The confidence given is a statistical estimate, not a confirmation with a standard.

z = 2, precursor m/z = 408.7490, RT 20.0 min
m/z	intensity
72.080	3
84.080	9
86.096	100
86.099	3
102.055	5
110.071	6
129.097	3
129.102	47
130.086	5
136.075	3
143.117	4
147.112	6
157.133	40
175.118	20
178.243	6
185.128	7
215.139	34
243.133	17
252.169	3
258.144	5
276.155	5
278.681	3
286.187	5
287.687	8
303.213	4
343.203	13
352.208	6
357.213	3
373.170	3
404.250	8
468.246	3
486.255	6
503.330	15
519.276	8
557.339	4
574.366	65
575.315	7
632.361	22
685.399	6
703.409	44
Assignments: 175.118 = y1 +R | 303.213 = y2 +K | 503.330 = y4 +SI | 252.169 = y4++ | 574.366 = y5 +A | 287.687 = y5++ | 703.409 = y6 +E | 352.208 = y6++ | 243.133 = b2 +IE | 286.187 = y2-NH3 | 557.339 = y5-NH3 | 278.681 = y5-H2O++ | 685.399 = y6-H2O | 343.203 = y6-H2O++ | 215.139 = a2 | 84.080 = immonium K-NH3 | 86.096 = immonium L/I | 102.055 = immonium E
Peptide call: IEASIKR (confident, 98%)
Mods: none | Chemical formula: C35H65N11O11 | Cleavages seen: 5 of 6 | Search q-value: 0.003 | Observed mass: 815.483 Da | Residues whose order the peaks leave open: S4-I5

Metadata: The sample derives from Prevotella intermedia ATCC 25611 = DSM 20706. Experimental condition: strain: ATCC 25611; medium: brain-heart infusion and tryptic soy broth with hemin, vitamin K and cysteine; time: 24 h growth. Digestion was done with trypsin. The peptides were measured on Orbitrap Fusion Lumos.